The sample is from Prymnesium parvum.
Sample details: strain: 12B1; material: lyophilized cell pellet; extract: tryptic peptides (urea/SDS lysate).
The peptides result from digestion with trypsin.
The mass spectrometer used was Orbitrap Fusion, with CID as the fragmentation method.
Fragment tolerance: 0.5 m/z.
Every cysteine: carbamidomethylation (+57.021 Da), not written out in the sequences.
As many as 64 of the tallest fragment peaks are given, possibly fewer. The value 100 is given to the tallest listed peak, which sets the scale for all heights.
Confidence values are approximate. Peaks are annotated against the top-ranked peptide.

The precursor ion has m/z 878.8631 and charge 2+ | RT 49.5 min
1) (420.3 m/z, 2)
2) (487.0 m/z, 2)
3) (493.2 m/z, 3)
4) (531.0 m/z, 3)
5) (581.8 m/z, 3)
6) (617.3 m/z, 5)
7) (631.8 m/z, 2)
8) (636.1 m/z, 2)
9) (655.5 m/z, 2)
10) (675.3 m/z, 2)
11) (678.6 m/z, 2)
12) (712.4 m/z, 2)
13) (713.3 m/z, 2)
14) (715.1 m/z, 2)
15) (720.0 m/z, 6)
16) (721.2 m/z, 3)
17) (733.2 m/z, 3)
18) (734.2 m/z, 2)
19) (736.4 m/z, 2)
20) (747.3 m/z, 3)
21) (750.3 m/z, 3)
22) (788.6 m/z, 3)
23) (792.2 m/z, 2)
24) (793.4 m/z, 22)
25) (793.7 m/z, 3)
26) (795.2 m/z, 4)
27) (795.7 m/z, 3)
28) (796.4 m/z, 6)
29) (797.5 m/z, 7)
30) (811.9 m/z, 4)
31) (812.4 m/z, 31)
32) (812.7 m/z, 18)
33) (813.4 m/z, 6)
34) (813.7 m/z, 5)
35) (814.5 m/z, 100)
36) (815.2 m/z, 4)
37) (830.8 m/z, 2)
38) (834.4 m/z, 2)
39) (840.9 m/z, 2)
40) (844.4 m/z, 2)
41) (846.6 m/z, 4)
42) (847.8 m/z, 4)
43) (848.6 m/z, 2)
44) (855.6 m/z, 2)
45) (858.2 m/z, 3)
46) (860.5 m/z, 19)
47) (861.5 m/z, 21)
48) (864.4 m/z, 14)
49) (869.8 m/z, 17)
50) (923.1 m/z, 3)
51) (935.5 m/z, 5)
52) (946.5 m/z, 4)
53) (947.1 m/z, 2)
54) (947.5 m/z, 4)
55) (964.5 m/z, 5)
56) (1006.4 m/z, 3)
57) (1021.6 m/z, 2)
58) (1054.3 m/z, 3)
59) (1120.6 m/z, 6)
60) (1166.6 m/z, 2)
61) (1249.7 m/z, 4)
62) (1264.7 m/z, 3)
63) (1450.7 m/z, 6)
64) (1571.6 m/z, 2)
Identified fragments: 493.2 y4; 736.4 y7 +GSV; 793.4 y8 +G; 864.4 y9 +A; 935.5 y10 +A; 1006.4 y11 +A; 1166.6 y12 +C; 814.5 y16^2; 964.5 b9; 1021.6 b10 +G; 1264.7 b13 +GSV; 1450.7 b15 +AD; 946.5 b9-H2O; 947.5 b9-NH3; 869.8 precursor-H2O^2
ID: EFEANCAAAGGSVADCK
How sure: 0.99
Precursor mass error: -4.3 ppm
Explained intensity: 45%
Bond coverage: 9 of 16
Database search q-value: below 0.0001
Protein: Uncharacterized protein (AB1Y20_014448, A0AB34IGT1)
Species: Prymnesium parvum
Neutral mass: 1755.712 Da
Order taken from the database: F2-N5, G11-V13, A14-D15, C16-K17